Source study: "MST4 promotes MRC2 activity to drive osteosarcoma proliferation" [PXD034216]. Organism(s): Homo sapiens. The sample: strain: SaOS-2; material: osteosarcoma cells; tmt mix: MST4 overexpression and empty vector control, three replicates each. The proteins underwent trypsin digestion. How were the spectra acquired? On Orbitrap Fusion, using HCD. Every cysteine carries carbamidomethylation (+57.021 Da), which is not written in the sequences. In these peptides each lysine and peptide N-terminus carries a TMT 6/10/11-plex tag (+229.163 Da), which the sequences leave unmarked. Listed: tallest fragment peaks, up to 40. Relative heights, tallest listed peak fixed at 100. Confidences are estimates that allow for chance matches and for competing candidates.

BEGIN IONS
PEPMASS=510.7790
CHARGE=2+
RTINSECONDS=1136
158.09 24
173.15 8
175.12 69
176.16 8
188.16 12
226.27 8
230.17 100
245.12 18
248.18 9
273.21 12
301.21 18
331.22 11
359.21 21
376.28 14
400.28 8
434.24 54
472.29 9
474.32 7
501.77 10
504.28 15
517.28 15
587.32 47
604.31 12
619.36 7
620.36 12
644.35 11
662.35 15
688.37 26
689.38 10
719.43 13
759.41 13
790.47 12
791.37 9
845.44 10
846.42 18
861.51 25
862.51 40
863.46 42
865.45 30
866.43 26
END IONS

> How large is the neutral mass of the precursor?
1019.543 Da, i.e. (m/z − 1.00728) × 2.

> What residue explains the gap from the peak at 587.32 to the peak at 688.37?
The difference is 101.05, which corresponds to threonine (T), residue mass 101.05.

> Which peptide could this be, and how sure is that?
ELDTASR
Confidence: fairly high, 95%

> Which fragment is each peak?
175.12 y1
434.24 y4
662.35 y6
359.21 b1
472.29 b2
587.32 b3
688.37 b4
759.41 b5
158.09 y1-NH3
245.12 y2-NH3
331.22 a1
501.77 parent-H2O^2
230.17 tag ion

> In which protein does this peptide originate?
PH and SEC7 domain-containing protein 3 (PSD3, Q9NYI0), residues 172 to 178 (shared; other genes: 1).

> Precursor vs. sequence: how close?
Against the calculated m/z of 510.7798, the error is -1.5 ppm.

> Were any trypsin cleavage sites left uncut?
No, none.

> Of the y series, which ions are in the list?
y1, y4 and y6.